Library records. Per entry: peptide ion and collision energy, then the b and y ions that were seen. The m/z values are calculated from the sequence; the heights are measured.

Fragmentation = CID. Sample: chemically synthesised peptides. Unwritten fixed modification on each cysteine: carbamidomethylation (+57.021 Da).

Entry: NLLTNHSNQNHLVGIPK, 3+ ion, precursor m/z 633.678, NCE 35
(228.1343,0.083) (b2), (244.1656,0.155) (y2), (257.1734,0.001) (y5²⁺), (341.2183,0.120) (b3), (347.1876,0.001) (b6²⁺), (357.2496,0.008) (y3), (382.2449,0.019) (y7²⁺), (414.2711,0.051) (y4), (439.2664,0.017) (y8²⁺), (442.2660,0.027) (b4),
(447.7250,0.005) (b8²⁺), (503.2956,0.021) (y9²⁺), (511.7543,0.014) (b9²⁺), (513.3395,0.076) (y5), (556.3090,0.007) (b5), (560.3171,0.028) (y10²⁺), (568.7758,0.008) (b10²⁺), (603.8331,0.092) (y11²⁺), (626.4236,0.062) (y6), (637.3052,0.016) (b11²⁺),
(672.3625,0.120) (y12²⁺), (693.3679,0.082) (b6), (693.8473,0.082) (b12²⁺), (729.3840,0.092) (y13²⁺), (743.3815,0.086) (b13²⁺), (763.4825,0.100) (y7), (771.8922,0.320) (b14²⁺), (779.9079,0.803) (y14²⁺), (780.3999,0.803) (b7), (828.4343,0.541) (b15²⁺),
(836.4499,1.000) (y15²⁺), (876.9606,0.011) (b16²⁺), (877.5254,0.041) (y8), (892.9919,0.010) (y16²⁺), (894.4428,0.008) (b8), (1005.5840,0.010) (y9), (1022.5014,0.011) (b9), (1119.6270,0.010) (y10), (1136.5443,0.015) (b10), (1206.6589,0.012) (y11),
(1273.6033,0.001) (b11), (1343.7179,0.002) (y12), (1485.7557,0.001) (b13)

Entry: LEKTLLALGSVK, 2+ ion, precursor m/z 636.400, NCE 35
(243.1339,0.052) (b2), (246.1812,0.013) (y2), (333.2133,0.047) (y3), (344.2236,0.004) (y7²⁺), (371.2289,0.102) (b3), (385.2445,0.002) (b7²⁺), (390.2347,0.144) (y4), (441.7866,0.013) (b8²⁺), (451.2895,0.005) (y9²⁺), (470.2973,0.012) (b9²⁺),
(472.2766,0.158) (b4), (503.3188,0.157) (y5), (513.8134,0.018) (b10²⁺), (515.3370,1.000) (y10²⁺), (563.3475,0.008) (b11²⁺), (574.3559,0.331) (y6), (579.8583,0.143) (y11²⁺), (585.3607,0.182) (b5), (687.4399,0.379) (y7), (698.4447,0.173) (b6),
(769.4818,0.093) (b7), (800.5240,0.469) (y8), (882.5659,0.140) (b8), (901.5717,0.906) (y9), (939.5873,0.049) (b9), (1026.6194,0.031) (b10), (1029.6666,0.220) (y10), (1125.6877,0.064) (b11), (1158.7092,0.006) (y11)

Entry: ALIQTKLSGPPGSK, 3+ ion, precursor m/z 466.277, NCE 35
(147.1128,0.001) (y1), (185.1284,0.157) (b2), (234.1448,0.004) (y2), (243.1396,0.027) (y5²⁺), (271.6503,0.022) (y6²⁺), (291.1663,0.002) (y3), (298.2125,0.075) (b3), (315.1663,0.086) (y7²⁺), (328.2105,0.053) (b6²⁺), (371.7083,0.089) (y8²⁺),
(384.7525,0.119) (b7²⁺), (388.2191,0.021) (y4), (426.2711,0.029) (b4), (428.2686,0.084) (b8²⁺), (435.7558,0.022) (y9²⁺), (456.7793,0.069) (b9²⁺), (485.2718,0.078) (y5), (486.2797,0.131) (y10²⁺), (505.3057,0.005) (b10²⁺), (527.3188,0.020) (b5),
(542.2933,0.148) (y6), (550.3090,0.371) (y11²⁺), (582.3428,0.001) (b12²⁺), (606.8510,1.000) (y12²⁺), (625.8588,0.006) (b13²⁺), (629.3253,0.261) (y7), (655.4138,0.097) (b6), (663.3930,0.018) (y13²⁺), (742.4094,0.045) (y8), (768.4978,0.053) (b7),
(855.5298,0.011) (b8), (870.5043,0.001) (y9), (971.5520,0.001) (y10)